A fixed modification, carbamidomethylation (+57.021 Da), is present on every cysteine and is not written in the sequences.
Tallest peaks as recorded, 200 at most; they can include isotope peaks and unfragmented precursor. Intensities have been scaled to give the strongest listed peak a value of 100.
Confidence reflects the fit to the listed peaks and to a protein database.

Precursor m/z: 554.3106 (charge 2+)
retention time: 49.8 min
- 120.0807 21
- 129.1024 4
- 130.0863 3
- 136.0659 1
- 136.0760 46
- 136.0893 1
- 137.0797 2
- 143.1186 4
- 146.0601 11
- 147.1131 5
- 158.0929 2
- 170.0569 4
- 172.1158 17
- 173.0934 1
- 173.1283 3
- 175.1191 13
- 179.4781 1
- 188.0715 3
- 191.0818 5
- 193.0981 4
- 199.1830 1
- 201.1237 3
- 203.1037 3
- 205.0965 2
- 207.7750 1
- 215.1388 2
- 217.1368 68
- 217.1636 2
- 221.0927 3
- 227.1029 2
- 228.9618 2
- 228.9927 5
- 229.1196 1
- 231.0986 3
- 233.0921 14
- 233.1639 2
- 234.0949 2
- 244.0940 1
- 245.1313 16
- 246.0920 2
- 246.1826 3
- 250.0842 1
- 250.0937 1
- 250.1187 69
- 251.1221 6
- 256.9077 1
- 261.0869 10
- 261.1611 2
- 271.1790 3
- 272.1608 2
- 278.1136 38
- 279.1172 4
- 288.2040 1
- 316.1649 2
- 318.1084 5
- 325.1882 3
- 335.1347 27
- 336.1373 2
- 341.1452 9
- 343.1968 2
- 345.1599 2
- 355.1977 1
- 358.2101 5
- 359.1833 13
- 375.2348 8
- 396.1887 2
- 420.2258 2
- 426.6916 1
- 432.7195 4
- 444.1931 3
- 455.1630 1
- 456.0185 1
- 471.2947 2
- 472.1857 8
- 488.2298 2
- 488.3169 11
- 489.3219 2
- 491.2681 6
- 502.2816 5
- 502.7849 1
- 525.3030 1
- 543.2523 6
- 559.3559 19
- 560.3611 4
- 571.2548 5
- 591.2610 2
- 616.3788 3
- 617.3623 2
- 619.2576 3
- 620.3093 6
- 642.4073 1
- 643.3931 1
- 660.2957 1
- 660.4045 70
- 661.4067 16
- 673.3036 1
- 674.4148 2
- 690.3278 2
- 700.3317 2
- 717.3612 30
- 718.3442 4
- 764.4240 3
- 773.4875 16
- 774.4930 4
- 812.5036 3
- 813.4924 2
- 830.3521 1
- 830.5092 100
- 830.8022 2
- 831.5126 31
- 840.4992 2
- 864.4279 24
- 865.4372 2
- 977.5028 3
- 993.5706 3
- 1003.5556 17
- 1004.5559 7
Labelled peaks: y1 +R (175.1191), y2 +L (288.2040), y3 +S (375.2348), y4 +L (488.3169), y5 +A (559.3559), y6 +T (660.4045), y7 +I (773.4875), y8 +G (830.5092), y9 +Y (993.5706), b2 +NY (278.1136), b3 +G (335.1347), b6 +ITA (620.3093), y1-NH3 (158.0929), y2-NH3 (271.1790), y3-NH3 (358.2101), y4-NH3 (471.2947), y8-H2O (812.5036), b2-NH3 (261.0869), b3-NH3 (318.1084), a2 (250.1187), int(TA) (173.0934), int(LS-CO) (173.1283), int(YG-CO) (193.0981), int(LS) (201.1237), int(IT) (215.1388), int(YG) (221.0927), int(GIT) (272.1608), int(GITA) (343.1968), Y immonium (136.0760), Y immonium iso1 (137.0797), a2 iso1 (251.1221), b2 iso1 (279.1172), b3 iso1 (336.1373), y4 iso1 (489.3219), y5 iso1 (560.3611), y6 iso1 (661.4067), y7 iso1 (774.4930), y8 iso1 (831.5126)
Ranking:
* NYGITALSLR: 99%
Calculated mass: 1106.6084 Da; Precursor error: -1.6 ppm; Matched intensity: 57%; Measured neutral mass: 1106.607 Da; Peptide ends: one end was not made by the enzyme; Residues whose order the peaks leave open: none

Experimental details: Experimental condition: organism: Metallosphaera javensis; material: whole cells; treatment: none (host monoculture). Digestion enzyme: trypsin. The mass spectrometer used was Orbitrap Exploris 480, with HCD as the fragmentation method.